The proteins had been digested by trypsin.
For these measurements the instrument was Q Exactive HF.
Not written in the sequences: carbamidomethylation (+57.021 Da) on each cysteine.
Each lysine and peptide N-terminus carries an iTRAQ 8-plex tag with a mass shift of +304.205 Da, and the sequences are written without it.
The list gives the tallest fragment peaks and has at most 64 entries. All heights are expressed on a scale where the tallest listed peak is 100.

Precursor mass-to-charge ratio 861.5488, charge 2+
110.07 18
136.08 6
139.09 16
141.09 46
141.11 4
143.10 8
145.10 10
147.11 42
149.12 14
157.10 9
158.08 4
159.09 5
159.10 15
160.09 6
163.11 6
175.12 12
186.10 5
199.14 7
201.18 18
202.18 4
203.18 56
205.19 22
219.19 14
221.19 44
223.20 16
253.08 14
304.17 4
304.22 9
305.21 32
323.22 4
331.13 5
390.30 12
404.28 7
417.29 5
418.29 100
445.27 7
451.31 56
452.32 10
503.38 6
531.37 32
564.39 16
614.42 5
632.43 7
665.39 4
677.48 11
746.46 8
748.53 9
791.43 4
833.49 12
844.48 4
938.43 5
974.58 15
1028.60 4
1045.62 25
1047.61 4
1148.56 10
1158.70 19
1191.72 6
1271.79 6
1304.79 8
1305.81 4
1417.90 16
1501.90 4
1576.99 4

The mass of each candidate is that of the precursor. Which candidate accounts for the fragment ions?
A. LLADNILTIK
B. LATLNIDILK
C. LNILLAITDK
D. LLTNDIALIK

Candidate D. b and y ions that find a matching peak: 8 for A, 8 for B, 4 for C and 14 for D.

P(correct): 0.99
What each peak is: 390.30 -> a1, 418.29 -> b1, 451.31 -> y1, 503.38 -> a2, 531.37 -> b2, 564.39 -> y2, 614.42 -> b3-H2O, 632.43 -> b3, 677.48 -> y3, 746.46 -> b4, 748.53 -> y4, 844.48 -> b5-NH3, 974.58 -> b6, 1028.60 -> b7-NH3, 1045.62 -> b7, 1158.70 -> b8, 1191.72 -> y8, 1271.79 -> b9, 1304.79 -> y9